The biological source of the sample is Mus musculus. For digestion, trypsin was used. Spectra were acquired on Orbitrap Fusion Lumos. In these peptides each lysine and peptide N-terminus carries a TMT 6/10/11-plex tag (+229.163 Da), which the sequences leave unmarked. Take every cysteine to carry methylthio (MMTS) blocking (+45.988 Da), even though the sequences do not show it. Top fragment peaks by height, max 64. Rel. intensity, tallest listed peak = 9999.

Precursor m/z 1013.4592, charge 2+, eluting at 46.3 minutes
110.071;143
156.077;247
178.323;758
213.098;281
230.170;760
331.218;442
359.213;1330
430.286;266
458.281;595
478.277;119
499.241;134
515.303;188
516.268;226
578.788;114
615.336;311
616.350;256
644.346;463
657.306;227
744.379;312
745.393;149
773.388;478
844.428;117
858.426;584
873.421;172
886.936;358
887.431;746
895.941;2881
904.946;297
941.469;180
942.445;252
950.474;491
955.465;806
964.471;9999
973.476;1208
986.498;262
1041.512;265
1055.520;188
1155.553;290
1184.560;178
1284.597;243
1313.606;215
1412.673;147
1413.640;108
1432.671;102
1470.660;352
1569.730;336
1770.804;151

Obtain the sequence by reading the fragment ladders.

Precursor m/z 1013.4592, charge 2+, neutral mass 2024.904 Da.

Series: y; read from: C-terminus; start: water plus a proton (19.018):
y1 156.077: +137.059 = H
y2 213.098: +57.021 = G
y4 516.268: +303.170 = a gap consistent with F + R
y5 615.336: +99.068 = V
y6 744.379: +129.043 = E
y7 873.421: +129.042 = E
From the final y ion to the full peptide (MH+): 1152.49 = residues not identified by this step

Starting from a proton (1.007), the b series reads from the N-terminus:
b1 359.213: +358.206 = E with the terminal +229.16
b2 458.281: +99.068 = V
b3 515.303: +57.022 = G
b4 644.346: +129.043 = E
b5 773.388: +129.042 = E
b6 887.431: +114.043 = N
b7 986.498: +99.067 = V

The complement of y 873.421 lies 167.00 from b 986.498: S(+79.97)

These singly charged ions give only part of the sequence: EVGEENVS[Phospho]EEV<gap 303.170>GH.

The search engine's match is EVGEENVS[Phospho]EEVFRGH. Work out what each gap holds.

303.170: FR, 303.170 by calculation
Calculated mass 2024.904 Da; observed 2024.904 Da.

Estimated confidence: 99%
Annotation: 110.071 is H immonium, 156.077 is y1, 213.098 is y2, 230.170 is tag ion, 331.218 is a1, 359.213 is b1, 430.286 is a2, 458.281 is b2, 499.241 is y4-17, 515.303 is b3, 516.268 is y4, 615.336 is y5, 616.350 is a4, 644.346 is b4, 744.379 is y6, 745.393 is a5, 773.388 is b5, 858.426 is b13-98^2+, 873.421 is y7, 886.936 is b14-98^2+, 887.431 is b6, 942.445 is y8-98, 964.471 is precursor-98^2+, 986.498 is b7, 1041.512 is y9-98, 1055.520 is b8-98, 1155.553 is y10-98, 1184.560 is b9-98, 1284.597 is y11-98, 1313.606 is b10-98, 1412.673 is b11-98, 1413.640 is y12-98, 1470.660 is y13-98, 1569.730 is y14-98